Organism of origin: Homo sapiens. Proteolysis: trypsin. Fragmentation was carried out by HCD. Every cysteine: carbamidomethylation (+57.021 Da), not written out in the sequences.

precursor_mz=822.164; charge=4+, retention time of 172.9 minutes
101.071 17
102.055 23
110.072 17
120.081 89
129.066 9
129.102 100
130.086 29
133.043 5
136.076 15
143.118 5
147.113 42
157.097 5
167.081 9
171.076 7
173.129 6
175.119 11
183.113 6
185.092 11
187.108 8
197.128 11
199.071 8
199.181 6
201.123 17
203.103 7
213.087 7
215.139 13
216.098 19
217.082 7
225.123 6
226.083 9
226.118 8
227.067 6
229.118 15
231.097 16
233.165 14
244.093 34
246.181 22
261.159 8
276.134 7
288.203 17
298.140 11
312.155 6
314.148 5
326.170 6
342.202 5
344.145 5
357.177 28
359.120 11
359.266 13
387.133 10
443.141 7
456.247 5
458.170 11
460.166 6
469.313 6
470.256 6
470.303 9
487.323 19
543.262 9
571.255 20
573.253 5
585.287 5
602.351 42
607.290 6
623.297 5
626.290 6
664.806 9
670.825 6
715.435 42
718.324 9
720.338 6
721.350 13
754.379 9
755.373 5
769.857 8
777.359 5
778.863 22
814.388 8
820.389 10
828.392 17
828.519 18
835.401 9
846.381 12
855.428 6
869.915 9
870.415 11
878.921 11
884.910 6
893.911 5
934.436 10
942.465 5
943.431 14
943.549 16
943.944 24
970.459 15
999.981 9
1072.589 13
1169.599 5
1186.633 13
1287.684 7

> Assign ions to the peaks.
Imm-Q 101.071, Imm-E 102.055, y1-H2O 129.102, y1-NH3 130.086, y1 147.113, b2-H2O 199.071, b2 217.082, y2 246.181, internal-DLL 342.202, internal-DDL 344.145, internal-LDQ 357.177, internal-NED 359.120, y3 359.266, internal-DQLV 456.247, internal-TNED 460.166, y4-H2O 469.313, y4 487.323, y5 602.351, b10 2+ 607.290, internal-PRQED 626.290, b11 2+ 664.806, y6 715.435, b12 2+ 721.350, internal-PRQEDK 754.379, b13-H2O 2+ 769.857, b13 2+ 778.863, b14 2+ 828.392, y7 828.519, b7 855.428, b15-H2O 2+ 869.915, b15-NH3 2+ 870.415, b15 2+ 878.921, b16-H2O 2+ 934.436, a8 942.465, y8 943.549, b8 970.459, b17 2+ 999.981, y9 1072.589, y10-NH3 1169.599, y10 1186.633, y11 1287.684

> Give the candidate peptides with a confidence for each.
TDKPRQEDKDDLDVTELTNEDLLDQLVK
Est. probability: 0.99
Runners-up: nothing close